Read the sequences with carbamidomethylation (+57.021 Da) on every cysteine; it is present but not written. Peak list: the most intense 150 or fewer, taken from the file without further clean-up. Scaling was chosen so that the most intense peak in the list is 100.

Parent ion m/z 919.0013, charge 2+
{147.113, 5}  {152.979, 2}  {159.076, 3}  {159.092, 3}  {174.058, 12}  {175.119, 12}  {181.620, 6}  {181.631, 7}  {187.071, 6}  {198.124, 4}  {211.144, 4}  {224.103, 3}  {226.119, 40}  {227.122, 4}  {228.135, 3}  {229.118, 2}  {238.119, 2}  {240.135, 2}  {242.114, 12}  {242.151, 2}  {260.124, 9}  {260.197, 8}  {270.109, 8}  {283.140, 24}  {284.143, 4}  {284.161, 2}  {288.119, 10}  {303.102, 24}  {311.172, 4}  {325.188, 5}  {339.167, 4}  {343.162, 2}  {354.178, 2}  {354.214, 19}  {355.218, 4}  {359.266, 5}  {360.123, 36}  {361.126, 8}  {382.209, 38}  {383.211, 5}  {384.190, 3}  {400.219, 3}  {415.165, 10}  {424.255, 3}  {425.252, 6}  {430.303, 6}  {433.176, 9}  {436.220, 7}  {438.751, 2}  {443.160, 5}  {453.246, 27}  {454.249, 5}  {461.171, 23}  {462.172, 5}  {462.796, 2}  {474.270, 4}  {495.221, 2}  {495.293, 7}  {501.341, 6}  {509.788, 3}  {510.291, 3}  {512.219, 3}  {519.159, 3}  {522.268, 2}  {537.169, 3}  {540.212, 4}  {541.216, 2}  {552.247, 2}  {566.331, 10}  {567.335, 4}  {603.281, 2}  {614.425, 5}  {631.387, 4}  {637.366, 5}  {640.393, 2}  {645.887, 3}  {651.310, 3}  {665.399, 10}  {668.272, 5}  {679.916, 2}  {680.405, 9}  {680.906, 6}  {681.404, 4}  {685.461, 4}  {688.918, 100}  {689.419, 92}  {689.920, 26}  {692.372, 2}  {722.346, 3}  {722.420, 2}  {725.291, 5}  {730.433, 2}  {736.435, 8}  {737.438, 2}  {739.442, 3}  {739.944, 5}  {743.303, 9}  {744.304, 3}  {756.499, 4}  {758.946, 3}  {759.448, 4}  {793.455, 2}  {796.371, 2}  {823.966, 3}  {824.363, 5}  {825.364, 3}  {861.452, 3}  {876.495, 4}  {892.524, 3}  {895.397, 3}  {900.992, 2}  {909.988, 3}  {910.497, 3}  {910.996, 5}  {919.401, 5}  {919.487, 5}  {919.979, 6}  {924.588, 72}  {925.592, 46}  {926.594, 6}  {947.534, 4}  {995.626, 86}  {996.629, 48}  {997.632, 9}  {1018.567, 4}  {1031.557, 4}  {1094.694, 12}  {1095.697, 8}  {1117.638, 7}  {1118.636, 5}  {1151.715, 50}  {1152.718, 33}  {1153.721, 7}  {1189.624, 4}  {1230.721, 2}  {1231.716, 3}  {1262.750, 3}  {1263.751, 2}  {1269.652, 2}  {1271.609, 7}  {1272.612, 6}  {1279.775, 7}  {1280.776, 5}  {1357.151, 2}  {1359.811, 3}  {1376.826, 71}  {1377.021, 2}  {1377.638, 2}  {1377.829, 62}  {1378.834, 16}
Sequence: [+42.0106]-MEGTPQGVAPAAALAAVLK (very high)
Mods: acetylation on the N-terminus
Elemental formula: C81H137N21O25S
Calculated monoisotopic mass: 1835.9815 Da
Mass error: +3.6 ppm
Share of listed intensity explained: 80%
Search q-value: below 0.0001
Protein match: Deoxyhypusine synthase (Dhps, G3HCV7)
Protein positions: 1-19
Residues whose order the peaks leave open: P10-A11
Fragment matches: 147.113 = y1; 159.076 = internal-GT; 174.058 = b1; 187.071 = internal-EG; 198.124 = internal-PQ-CO; 226.119 = internal-PQ; 227.122 = internal-PQ M+1; 228.135 = internal-GVA; 240.135 = internal-APA; 242.151 = internal-AAV; 260.197 = y2; 270.109 = internal-EGT-H2O; 283.140 = internal-PQG; 284.143 = internal-PQG M+1; 288.119 = internal-EGT; 303.102 = b2; 311.172 = internal-APAA; 325.188 = internal-GVAP; 359.266 = y3; 360.123 = b3; 361.126 = b3 M+1; 382.209 = internal-PQGV; 383.211 = internal-PQGV M+1; 384.190 = internal-GTPQ; 424.255 = internal-PAAAL; 430.303 = y4; 433.176 = a4; 443.160 = b4-H2O; 453.246 = internal-PQGVA; 454.249 = internal-PQGVA M+1; 461.171 = b4; 462.172 = b4 M+1; 462.796 = y10 2+; 495.293 = internal-PAAALA; 501.341 = y5; 540.212 = b5-H2O; 541.216 = b5-H2O M+1; 614.425 = y6; 640.393 = y14 2+; 668.272 = b6-H2O; 680.405 = y15-NH3 2+; 680.906 = y15-NH3 2+ M+1; 681.404 = y15-NH3 2+ M+2; 685.461 = y7; 688.918 = y15 2+; 689.419 = y15 2+ M+1; 689.920 = y15 2+ M+2; 725.291 = b7-H2O; 730.433 = y16-H2O 2+; 739.442 = y16 2+; 739.944 = y16 2+ M+1; 743.303 = b7; 744.304 = b7 M+1; 756.499 = y8; 758.946 = y17-H2O 2+; 759.448 = y17-H2O 2+ M+1; 823.966 = y18-NH3 2+; 824.363 = b8-H2O; 825.364 = b8-H2O M+1; 895.397 = b9-H2O; 909.988 = parent-H2O 2+; 910.497 = parent-H2O 2+ M+1; 910.996 = parent-H2O 2+ M+2; 924.588 = y10; 925.592 = y10 M+1; 926.594 = y10 M+2; 995.626 = y11; 996.629 = y11 M+1; 997.632 = y11 M+2; 1094.694 = y12; 1095.697 = y12 M+1; 1151.715 = y13; 1152.718 = y13 M+1; 1153.721 = y13 M+2; 1262.750 = y14-NH3; 1263.751 = y14-NH3 M+1; 1279.775 = y14; 1280.776 = y14 M+1; 1359.811 = y15-NH3; 1376.826 = y15; 1377.829 = y15 M+1; 1378.834 = y15 M+2

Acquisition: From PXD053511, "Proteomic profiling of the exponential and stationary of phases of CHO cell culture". Biological source: Cricetulus griseus. Recorded for this sample: strain: CHO-K1GS (non-antibody producing); material: cell pellet; medium: CD FortiCHO with 4 mM L-glutamine; treatment: cycloheximide before harvest; dose: 100 µg/ml for 5 min; time: 96 h (exponential phase). Protein digestion was performed with trypsin. Fragmentation by HCD; spectra measured on Orbitrap Eclipse.